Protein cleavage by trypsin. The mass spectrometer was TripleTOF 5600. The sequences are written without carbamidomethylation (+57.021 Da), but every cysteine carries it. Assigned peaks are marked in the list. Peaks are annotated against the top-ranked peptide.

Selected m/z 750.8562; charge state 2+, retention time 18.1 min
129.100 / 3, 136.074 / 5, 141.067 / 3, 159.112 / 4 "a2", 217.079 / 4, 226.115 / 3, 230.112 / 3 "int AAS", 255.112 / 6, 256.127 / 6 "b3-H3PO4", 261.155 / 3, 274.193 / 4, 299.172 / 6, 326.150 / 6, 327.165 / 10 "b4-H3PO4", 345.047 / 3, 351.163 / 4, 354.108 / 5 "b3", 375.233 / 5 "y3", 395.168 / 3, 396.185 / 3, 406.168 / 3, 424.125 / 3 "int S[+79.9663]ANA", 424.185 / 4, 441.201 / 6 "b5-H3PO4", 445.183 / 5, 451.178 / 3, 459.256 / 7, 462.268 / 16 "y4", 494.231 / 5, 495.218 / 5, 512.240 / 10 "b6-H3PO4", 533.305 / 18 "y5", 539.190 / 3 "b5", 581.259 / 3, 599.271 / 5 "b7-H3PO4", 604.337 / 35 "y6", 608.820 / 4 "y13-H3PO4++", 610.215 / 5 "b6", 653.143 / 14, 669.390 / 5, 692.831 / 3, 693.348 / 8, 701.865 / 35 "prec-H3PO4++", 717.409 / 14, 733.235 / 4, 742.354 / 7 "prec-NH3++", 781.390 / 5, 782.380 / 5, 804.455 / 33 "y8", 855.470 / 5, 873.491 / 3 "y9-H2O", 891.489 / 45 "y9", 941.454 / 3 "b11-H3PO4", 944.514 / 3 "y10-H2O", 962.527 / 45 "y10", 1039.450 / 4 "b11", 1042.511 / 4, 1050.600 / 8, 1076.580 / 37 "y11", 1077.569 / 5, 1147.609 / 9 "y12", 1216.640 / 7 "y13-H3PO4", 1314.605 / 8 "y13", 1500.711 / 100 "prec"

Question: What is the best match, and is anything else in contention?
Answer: SVS[+79.9663]ANASSIAASTVR
Match probability: 98%
Could also be: none